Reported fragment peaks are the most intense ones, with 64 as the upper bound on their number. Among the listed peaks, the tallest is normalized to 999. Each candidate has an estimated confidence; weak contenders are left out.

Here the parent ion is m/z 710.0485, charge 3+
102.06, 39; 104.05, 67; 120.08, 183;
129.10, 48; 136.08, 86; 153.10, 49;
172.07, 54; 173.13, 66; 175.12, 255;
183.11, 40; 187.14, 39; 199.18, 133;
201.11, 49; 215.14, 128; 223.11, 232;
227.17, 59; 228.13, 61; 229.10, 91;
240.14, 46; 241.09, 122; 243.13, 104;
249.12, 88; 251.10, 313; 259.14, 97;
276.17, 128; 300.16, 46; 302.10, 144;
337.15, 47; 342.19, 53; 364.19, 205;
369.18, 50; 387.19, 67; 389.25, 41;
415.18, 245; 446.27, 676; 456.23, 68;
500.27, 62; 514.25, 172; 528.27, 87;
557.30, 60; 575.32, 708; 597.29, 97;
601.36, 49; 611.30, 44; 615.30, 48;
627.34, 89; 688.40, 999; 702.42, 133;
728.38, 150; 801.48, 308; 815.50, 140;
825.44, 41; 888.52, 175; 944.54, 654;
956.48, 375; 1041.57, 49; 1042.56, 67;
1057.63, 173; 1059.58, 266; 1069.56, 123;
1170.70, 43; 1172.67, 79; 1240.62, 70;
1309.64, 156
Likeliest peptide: IN(deam)GEIVTPMLNGSILEGITR (75%) or anything else (25%)
Neutral mass: 2127.124 Da
Peaks accounted for:
175.12: y1
276.17: y2
389.25: y3
446.27: y4
575.32: y5
688.40: y6
801.48: y7
888.52: y8
1059.58: y10
1172.67: y11
415.18: b4
528.27: b5
627.34: b6
728.38: b7
825.44: b8
956.48: b9
1069.56: b10
1240.62: b12
259.14: y2-NH3
1041.57: y10-H2O
1042.56: y10-NH3
1309.64: b13-H2O
387.19: a4
500.27: a5
172.07: int. NG
187.14: int. IT-CO
199.18: int. IL-CO
201.11: int. PM-CO
215.14: int. IT
227.17: int. IL
228.13: int. LN
229.10: int. PM
243.13: int. EI
300.16: int. GEI
302.10: int. N(deam)GE
342.19: int. PML
456.23: int. PMLN
102.06: immonium E
104.05: immonium M

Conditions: Sample: Bacillus subtilis subsp. subtilis str. 168. Sample conditions: strain: 168. The sample was digested using trypsin. Run on Q Exactive.